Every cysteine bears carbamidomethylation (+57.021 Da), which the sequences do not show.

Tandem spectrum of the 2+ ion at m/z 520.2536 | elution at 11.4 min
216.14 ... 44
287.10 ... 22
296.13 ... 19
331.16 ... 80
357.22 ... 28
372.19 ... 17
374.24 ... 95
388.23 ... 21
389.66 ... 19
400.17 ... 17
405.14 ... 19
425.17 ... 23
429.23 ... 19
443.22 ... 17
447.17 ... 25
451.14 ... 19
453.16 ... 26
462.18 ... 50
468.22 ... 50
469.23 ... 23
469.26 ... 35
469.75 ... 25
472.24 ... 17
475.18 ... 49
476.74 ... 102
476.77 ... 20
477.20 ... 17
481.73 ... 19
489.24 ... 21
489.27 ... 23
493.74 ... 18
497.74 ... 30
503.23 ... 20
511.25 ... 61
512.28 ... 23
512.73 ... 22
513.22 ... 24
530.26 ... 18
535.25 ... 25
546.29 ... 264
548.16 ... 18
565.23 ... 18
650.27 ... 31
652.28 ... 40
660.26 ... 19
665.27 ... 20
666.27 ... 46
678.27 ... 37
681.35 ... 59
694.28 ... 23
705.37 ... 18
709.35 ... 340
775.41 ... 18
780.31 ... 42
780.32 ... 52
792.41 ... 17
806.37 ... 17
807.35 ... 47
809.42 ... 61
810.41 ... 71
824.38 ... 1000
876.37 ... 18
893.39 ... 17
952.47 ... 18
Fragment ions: 374.24 y3 +NIK, 489.27 y4 +D, 546.29 y5 +G, 709.35 y6 +Y, 824.38 y7 +D, 952.47 y8 +K, 476.74 y8(2+), 216.14 b2 +SK, 331.16 b3 +D, 666.27 b6 +YGD, 780.31 b7 +N, 893.39 b8 +I, 472.24 y4-NH3, 806.37 y7-H2O, 807.35 y7-NH3, 468.22 y8-NH3(2+), 477.20 b4-NH3, 876.37 b8-NH3, 511.25 precursor-H2O(2+), 451.14 int DYGD
Proposed sequence: SKDYGDNIK, 90% or SKDYGDNLK, 5%
The sequence fits with Ile and with Leu.
Molecular formula: C44H70N12O17 | Measured neutral mass: 1038.493 Da | Residues the ladder does not order: none

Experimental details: The biological source of the sample is Flavobacterium sp. F52. Whole-cell proteomics of Flavobacterium strains grown on xyloglucan versus glucose as sole carbon source to identify the machinery for xyloglucan utilisation. Triplicate cultures were compared by label-free quantification, revealing an induced polysaccharide utilisation locus (XyGUL). Recorded for this sample: material: whole cells; medium: minimal A medium with glucose. The proteins had been digested by trypsin. MS instrument: Orbitrap Fusion.